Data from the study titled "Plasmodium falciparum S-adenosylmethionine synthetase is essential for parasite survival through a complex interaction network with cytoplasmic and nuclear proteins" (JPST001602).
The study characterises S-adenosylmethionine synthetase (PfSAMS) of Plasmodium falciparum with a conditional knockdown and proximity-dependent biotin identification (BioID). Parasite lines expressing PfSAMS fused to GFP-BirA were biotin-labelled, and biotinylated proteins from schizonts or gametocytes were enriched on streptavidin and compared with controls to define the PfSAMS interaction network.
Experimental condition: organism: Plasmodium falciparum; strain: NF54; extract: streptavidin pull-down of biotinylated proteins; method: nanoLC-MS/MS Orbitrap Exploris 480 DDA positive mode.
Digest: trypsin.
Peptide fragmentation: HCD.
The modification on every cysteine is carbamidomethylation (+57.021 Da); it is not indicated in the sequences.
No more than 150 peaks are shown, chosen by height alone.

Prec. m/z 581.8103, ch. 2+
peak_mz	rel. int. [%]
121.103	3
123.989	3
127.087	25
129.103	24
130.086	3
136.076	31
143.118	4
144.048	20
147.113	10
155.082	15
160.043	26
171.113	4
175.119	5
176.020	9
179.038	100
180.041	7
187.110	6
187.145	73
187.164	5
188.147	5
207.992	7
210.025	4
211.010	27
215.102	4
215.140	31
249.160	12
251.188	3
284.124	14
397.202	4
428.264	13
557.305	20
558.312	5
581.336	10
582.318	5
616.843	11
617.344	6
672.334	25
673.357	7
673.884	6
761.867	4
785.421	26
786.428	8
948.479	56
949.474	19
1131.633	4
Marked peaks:
| m/z | ion |
|---|---|
| 127.087 | int(GP-28) |
| 136.076 | imm Y |
| 155.082 | int(GP) |
| 175.119 | y1 |
| 187.145 | a2 |
| 188.147 | a2 iso1 |
| 215.140 | b2 |
| 284.124 | int(EGP) |
| 428.264 | y4 |
| 557.305 | y5 |
| 558.312 | y5 iso1 |
| 672.334 | y6 |
| 785.421 | y7 |
| 786.428 | y7 iso1 |
| 948.479 | y8 |
Call: TLYLDEGPVR - 99%
Monoisotopic mass: 1161.6030 Da; Precursor mass error: +2.6 ppm; Share of listed intensity explained: 49%; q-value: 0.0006; Precursor neutral mass: 1161.606 Da